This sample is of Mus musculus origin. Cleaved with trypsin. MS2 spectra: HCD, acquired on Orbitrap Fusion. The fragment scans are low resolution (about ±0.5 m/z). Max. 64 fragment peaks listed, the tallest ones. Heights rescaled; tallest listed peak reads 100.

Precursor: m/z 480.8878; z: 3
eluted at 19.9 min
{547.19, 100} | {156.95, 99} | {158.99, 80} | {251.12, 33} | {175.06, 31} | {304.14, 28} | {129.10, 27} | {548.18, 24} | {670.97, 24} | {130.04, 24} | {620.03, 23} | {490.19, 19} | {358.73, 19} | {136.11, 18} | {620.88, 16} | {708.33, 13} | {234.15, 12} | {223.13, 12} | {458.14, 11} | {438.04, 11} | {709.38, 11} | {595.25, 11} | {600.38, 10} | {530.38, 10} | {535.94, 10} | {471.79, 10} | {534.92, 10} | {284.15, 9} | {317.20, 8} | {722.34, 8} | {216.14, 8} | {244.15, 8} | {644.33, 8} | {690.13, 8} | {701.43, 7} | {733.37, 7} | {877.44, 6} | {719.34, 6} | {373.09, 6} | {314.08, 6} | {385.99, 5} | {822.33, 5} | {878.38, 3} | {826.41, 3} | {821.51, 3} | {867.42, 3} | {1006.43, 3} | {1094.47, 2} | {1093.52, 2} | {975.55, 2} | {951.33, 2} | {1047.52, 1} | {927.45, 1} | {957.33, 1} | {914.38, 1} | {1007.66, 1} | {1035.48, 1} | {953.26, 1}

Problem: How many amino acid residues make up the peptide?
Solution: Residues: 13.

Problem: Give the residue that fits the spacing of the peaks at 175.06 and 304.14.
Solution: With a residue mass of 129.04, glutamate (E) matches the gap of 129.08.

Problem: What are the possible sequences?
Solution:
1. LHPSESGWGGEER	0.99

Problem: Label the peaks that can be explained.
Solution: y5 547.19 | y1-H2O 156.95 | imm. W 158.99 | b2 251.12 | y1 175.06 | y2 304.14 | y5 13C 548.18 | y4 490.19 | b7 708.33 | a2 223.13 | b6-H2O++ 317.20 | y6 733.37 | y8 877.44 | y8 13C 878.38 | y9 1006.43 | y10 1093.52 | b9 951.33

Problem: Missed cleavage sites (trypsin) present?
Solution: It has none.

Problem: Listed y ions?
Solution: y1, y2, y4, y5, y6, y8, y9 and y10.